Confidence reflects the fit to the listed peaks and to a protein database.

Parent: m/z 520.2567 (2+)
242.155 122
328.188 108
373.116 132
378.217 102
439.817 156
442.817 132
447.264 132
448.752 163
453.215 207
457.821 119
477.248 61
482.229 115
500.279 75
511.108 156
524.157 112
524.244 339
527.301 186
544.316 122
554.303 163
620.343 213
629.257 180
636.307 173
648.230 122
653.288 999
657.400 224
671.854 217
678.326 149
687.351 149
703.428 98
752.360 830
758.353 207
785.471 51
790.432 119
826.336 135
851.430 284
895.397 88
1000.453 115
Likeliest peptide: STVVEAYDR
Est. probability: 0.99
Modifications: none
Calculated monoisotopic mass: 1038.4982 Da
Matched intensity: 39%
Bond coverage: 5 of 8
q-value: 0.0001
From protein: Transcriptional regulator, GNTR family/aminotransferase Class-I (BruAb1_1871, Q57B01)
Location: 65-73
Order taken from the database: S1-T2, Y7-R9
Fragment annotation: 453.215 y3; 524.244 y4; 653.288 y5; 752.360 y6; 851.430 y7; 328.188 int(VVE)

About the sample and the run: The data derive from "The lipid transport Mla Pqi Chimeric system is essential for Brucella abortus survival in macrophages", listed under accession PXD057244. The sample originates from Brucella abortus. Sample details: material: cell lysate; extract: Strep-tag affinity pull-down of MpcA (MagStrep XT beads). Digested with trypsin. These spectra were measured on timsTOF Pro.